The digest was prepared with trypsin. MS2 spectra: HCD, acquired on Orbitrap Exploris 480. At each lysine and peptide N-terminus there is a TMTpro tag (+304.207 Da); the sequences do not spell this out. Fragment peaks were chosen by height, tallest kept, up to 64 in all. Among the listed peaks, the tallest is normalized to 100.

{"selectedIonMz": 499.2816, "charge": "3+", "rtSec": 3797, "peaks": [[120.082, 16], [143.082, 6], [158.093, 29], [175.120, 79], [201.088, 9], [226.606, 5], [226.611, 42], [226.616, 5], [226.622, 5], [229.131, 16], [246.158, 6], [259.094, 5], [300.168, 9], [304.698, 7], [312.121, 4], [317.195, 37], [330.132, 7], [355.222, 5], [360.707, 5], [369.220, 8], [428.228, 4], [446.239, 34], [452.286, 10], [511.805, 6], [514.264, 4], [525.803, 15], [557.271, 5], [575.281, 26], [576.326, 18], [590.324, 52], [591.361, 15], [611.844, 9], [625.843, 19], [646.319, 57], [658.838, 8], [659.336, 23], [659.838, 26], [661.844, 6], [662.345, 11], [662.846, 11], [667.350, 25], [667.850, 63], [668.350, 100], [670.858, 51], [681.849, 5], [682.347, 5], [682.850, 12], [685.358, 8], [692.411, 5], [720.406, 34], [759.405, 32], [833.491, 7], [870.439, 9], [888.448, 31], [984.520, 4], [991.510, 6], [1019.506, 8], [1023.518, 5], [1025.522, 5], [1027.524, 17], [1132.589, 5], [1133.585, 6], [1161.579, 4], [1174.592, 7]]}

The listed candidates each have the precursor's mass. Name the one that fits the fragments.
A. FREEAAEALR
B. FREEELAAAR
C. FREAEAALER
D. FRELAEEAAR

It's D: FRELAEEAAR. Counting the matched b and y ions gives 6 for A, 10 for B, 6 for C and 14 for D.

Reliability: 0.99
What each peak is: {"y1": 175.12, "y6": 646.32, "b7^2": 590.32, "y3": 317.20, "y4": 446.24, "b3-17": 720.41, "y7": 759.41, "y8": 888.45, "y1-17": 158.09, "y5": 575.28, "b8^2": 625.84, "y9-17": 1027.52, "y2-17": 229.13, "immonium F": 120.08, "b6^2": 525.80, "b2-17": 591.36, "b1": 452.29, "y3-17": 300.17, "int(AE)": 201.09, "y8-18": 870.44, "b3^2": 369.22, "int(AEE)": 330.13, "b2^2": 304.70, "b4-17": 833.49, "int(AA)": 143.08, "y2": 246.16, "int(EE)": 259.09, "b3-17^2": 360.71, "y5-18": 557.27, "y9-17^2": 514.26, "y4-18": 428.23, "int(AEE-18)": 312.12}